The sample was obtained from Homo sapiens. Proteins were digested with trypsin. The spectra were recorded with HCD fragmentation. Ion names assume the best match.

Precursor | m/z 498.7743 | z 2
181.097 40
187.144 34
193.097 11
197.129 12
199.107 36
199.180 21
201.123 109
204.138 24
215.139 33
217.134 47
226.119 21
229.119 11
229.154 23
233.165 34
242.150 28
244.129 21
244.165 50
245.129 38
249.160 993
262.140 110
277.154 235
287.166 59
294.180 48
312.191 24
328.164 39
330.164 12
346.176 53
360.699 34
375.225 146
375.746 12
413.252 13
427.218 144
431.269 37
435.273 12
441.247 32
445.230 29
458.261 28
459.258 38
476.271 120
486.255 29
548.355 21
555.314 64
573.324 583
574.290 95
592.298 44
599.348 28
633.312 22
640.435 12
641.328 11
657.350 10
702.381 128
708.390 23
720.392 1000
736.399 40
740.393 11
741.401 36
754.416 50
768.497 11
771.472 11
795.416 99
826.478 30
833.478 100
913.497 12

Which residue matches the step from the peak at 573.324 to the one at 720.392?
The match is phenylalanine (F): gap 147.068, residue mass 147.068.

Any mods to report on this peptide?
Nope.

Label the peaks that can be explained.
- 262.140: y2
- 375.225: y3
- 476.271: y4
- 573.324: y5
- 287.166: y5++
- 720.392: y6
- 360.699: y6++
- 833.478: y7
- 277.154: b2
- 244.129: y2-H2O
- 458.261: y4-H2O
- 555.314: y5-H2O
- 702.381: y6-H2O
- 249.160: a2
- 181.097: internal-PT-H2O
- 187.144: internal-TL-CO
- 197.129: internal-TL-H2O
- 199.107: internal-PT
- 201.123: internal-LD-CO
- 215.139: internal-TL
- 217.134: internal-FP-CO
- 229.119: internal-LD
- 245.129: internal-FP
- 294.180: internal-PTL-H2O
- 312.191: internal-PTL
- 328.164: internal-FPT-H2O
- 330.164: internal-TLD
- 346.176: internal-FPT
- 427.218: internal-PTLD
- 459.258: internal-IFPT

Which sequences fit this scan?
YIFPTLDK
Certainty: 99%
Not ruled out: none found

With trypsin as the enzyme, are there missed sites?
No missed cleavages.

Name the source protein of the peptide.
Rho guanine nucleotide exchange factor 2 (ARHGEF2, Q92974), residues 510 to 517.

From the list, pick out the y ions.
y2, y3, y4, y5, y6 and y7.

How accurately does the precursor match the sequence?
+1.3 ppm, based on a calculated m/z of 498.7737.